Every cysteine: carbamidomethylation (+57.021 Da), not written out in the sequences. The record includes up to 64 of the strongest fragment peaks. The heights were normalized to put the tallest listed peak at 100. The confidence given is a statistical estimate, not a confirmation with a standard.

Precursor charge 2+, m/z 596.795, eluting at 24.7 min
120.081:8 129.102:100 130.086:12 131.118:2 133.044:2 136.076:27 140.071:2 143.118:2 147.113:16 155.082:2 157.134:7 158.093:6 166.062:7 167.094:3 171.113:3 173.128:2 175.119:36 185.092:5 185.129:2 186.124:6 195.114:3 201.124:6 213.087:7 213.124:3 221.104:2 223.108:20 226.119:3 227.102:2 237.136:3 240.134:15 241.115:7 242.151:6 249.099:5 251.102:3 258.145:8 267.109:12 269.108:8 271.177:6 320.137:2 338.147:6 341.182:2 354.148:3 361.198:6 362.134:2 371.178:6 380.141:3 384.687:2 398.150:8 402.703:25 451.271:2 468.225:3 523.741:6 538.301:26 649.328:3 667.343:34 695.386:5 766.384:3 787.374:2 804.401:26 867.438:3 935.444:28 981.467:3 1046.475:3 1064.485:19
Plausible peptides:
1. KEMHESYIR (near certain)
Modifications: none
Explained intensity: 56%
Bonds covered: 7 of 8
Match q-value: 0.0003
Protein: Aminotransferase, DegT/DnrJ/EryC1/StrS family (TDE_1590, Q73MB9)
Location: 234-242
Precursor neutral mass: 1191.575 Da
Peaks accounted for:
* 136.076 = imm Y
* 158.093 = y1-NH3
* 175.119 = y1
* 223.108 = internal SY-CO
* 240.134 = b2-H2O
* 249.099 = internal HE-H2O
* 251.102 = internal SY
* 258.145 = b2
* 267.109 = internal HE
* 269.108 = internal MH
* 271.177 = y2-NH3
* 371.178 = b3-H2O
* 380.141 = internal EMH-H2O
* 398.150 = internal EMH
* 402.703 = y6++
* 451.271 = y3
* 468.225 = y7++
* 523.741 = y8-H2O++
* 538.301 = y4
* 649.328 = y5-H2O
* 667.343 = y5
* 787.374 = y6-NH3
* 804.401 = y6
* 935.444 = y7
* 1046.475 = y8-H2O
* 1064.485 = y8

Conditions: Sample species: Treponema denticola ATCC 35405. SDS-PAGE for 6 min, in-gel trypsin digestion, Orbitrap (Q Exactive) LC-MS/MS, label-free quantification with MaxQuant. Conditions of this sample: strain: ATCC 35405. The digestion used trypsin. The measurements were made on Q Exactive.